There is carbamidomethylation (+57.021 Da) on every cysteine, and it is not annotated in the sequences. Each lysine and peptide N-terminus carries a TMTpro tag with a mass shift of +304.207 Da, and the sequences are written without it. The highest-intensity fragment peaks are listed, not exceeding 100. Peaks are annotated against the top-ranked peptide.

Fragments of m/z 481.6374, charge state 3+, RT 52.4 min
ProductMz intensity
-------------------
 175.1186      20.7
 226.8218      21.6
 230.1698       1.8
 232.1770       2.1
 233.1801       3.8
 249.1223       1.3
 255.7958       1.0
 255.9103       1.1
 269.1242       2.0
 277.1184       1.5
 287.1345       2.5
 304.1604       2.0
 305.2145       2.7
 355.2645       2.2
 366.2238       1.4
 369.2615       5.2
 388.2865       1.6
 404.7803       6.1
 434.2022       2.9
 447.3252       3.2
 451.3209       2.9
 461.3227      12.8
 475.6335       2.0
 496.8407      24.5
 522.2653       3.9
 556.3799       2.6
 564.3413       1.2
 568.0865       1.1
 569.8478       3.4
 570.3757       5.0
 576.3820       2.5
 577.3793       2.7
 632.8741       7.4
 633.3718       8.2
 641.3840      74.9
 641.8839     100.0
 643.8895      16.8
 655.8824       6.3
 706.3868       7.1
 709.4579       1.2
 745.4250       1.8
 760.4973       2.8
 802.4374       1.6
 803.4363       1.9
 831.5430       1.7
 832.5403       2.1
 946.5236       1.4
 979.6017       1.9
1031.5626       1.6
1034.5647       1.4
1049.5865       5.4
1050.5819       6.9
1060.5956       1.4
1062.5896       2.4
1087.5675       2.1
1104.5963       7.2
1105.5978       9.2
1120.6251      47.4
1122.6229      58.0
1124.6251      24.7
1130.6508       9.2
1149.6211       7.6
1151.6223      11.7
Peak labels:
175.1186	y1
304.1604	y2
522.2653	y4
706.3868	y6
369.2615	b1²⁺
404.7803	b2²⁺
461.3227	b3²⁺
496.8407	b4²⁺
570.3757	b5²⁺
287.1345	y2-NH3
434.2022	y3-NH3
475.6335	p-H2O³⁺
305.2145	tag ion
First choice: KALAFER
Match confidence: secure
Close rivals: none
Error: +0.1 ppm
Explained intensity: 17%
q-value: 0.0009

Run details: Proteolysis was carried out with trypsin. The spectra were recorded on Orbitrap Fusion Lumos.